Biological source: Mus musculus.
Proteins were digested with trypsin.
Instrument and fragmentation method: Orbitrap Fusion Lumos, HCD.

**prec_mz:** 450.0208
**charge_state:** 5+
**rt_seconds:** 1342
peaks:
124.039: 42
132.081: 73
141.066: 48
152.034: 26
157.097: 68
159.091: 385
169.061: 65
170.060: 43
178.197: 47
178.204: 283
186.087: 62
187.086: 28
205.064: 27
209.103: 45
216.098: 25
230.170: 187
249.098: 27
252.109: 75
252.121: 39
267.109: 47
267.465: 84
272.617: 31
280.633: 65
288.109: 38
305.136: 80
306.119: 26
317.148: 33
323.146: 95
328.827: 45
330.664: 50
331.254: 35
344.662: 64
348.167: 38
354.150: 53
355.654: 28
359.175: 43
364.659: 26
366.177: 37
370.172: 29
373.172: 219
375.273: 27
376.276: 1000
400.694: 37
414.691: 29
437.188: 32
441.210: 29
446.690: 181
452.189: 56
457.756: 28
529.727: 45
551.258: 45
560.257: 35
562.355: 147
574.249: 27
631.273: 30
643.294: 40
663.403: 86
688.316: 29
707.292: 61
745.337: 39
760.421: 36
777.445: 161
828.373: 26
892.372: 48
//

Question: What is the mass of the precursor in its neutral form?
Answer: In daltons, 2245.068, from (m/z − 1.00728) × 5.

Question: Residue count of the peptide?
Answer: Peptide length = 18 residues.

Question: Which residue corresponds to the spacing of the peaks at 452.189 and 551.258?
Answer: The match is valine (V): gap 99.069, residue mass 99.068.

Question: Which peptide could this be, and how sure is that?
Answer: GQHEVHGM[Oxidation]PSANAHNTWK[TMT6plex]
Confidence: 0.99

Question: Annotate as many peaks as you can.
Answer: 376.276 is y1 | 562.355 is y2 | 663.403 is y3 | 777.445 is y4 | 457.756 is y5^2 | 186.087 is b2 | 323.146 is b3 | 452.189 is b4 | 551.258 is b5 | 688.316 is b6 | 344.662 is b6^2 | 745.337 is b7 | 373.172 is b7^2 | 892.372 is b8 | 446.690 is b8^2 | 574.249 is b11^2 | 631.273 is b12^2 | 760.421 is y4-NH3 | 169.061 is b2-NH3 | 305.136 is b3-H2O | 306.119 is b3-NH3 | 364.659 is b7-NH3^2 | 828.373 is b8-CH4SO | 529.727 is b10-H2O^2 | 205.064 is GM[Oxidation] internal | 209.103 is AH internal | 216.098 is NT internal | 249.098 is HE-H2O internal | 252.109 is HN internal | 267.109 is HE internal | 348.167 is HEV-H2O internal | 366.177 is HEV internal | 370.172 is PSAN internal | 437.188 is NAHN internal | 441.210 is PSANA internal | 159.091 is imm W | 230.170 is cleaved tag